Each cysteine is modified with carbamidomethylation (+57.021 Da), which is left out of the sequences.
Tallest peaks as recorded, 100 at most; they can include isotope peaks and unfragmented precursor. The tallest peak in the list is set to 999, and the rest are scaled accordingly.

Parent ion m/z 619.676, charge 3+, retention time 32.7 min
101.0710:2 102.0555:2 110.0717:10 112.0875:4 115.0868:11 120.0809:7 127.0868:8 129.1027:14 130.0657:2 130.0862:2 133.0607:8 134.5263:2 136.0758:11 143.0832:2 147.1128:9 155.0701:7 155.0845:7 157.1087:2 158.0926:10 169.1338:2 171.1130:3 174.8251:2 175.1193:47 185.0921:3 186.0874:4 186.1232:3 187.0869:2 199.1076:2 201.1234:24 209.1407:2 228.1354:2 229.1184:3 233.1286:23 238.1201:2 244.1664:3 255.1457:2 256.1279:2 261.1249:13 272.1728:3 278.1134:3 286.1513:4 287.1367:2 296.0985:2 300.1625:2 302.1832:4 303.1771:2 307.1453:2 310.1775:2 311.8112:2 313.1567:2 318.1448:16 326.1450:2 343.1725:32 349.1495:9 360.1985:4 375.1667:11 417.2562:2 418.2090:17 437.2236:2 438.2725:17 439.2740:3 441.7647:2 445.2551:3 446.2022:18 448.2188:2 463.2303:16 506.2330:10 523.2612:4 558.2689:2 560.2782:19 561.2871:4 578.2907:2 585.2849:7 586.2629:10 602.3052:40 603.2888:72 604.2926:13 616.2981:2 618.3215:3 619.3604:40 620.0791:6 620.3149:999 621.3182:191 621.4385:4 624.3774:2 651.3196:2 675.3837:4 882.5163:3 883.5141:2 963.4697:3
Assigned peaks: 147.1128 y1 | 244.1664 y2 | 171.1130 y3²⁺ | 438.2725 y4 | 882.5163 y8 | 441.7647 y8²⁺ | 199.1076 b2 | 129.1027 y1-H2O | 130.0862 y1-NH3 | 110.0717 imm. H | 439.2740 y4 M+1 | 883.5141 y8 M+1
Interpretation: TPTATTVTTTPPHIPPPK
Estimated confidence: 90%
Modifications: none
Molecular formula: C84H137N21O26
Calculated monoisotopic mass: 1856.0044 Da
Bond coverage: 6 of 17
Organism: Phaeodactylum tricornutum
Observed mass: 1856.006 Da
Stretches of unproven order: T1-P2, T3-T10, P11-I14

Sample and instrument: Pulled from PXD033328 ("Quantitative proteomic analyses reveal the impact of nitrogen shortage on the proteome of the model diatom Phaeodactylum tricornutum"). The specimen is from Phaeodactylum tricornutum. Sample conditions: strain: Pt1 CCMP2561; material: cells; time: 7 days. Proteins were proteolysed with trypsin. How were the spectra acquired? On Q Exactive HF, using HCD.